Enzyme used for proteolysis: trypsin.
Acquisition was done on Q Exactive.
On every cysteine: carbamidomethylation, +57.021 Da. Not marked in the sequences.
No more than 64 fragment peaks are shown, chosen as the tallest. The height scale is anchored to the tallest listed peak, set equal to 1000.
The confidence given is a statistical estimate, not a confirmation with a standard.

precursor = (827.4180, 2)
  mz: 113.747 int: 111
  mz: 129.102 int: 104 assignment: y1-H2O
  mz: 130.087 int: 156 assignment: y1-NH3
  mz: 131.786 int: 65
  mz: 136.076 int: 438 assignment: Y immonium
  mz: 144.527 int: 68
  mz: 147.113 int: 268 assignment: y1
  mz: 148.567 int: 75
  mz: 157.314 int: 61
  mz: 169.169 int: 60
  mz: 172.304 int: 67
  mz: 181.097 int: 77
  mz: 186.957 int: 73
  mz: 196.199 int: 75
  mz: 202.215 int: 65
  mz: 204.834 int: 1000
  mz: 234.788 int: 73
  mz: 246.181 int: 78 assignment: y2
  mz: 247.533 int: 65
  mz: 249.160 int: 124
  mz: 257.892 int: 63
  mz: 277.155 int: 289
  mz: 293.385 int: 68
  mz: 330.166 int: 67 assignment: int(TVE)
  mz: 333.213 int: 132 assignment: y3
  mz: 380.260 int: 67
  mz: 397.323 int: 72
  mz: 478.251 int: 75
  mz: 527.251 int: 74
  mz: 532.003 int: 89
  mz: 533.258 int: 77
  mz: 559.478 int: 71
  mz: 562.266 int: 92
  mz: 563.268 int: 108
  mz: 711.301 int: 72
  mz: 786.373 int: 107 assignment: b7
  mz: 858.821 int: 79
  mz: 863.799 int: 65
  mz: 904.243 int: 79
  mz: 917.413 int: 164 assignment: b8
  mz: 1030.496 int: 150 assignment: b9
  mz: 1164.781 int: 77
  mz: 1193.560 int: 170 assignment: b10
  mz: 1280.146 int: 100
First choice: RTVEGQDMLYQSVK (99%)
Molecular formula: C70H116N20O24S; Calculated mass: 1652.8192 Da; Share of listed intensity explained: 33%; Bonds covered: 7 of 13; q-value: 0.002; Observed mass: 1652.821 Da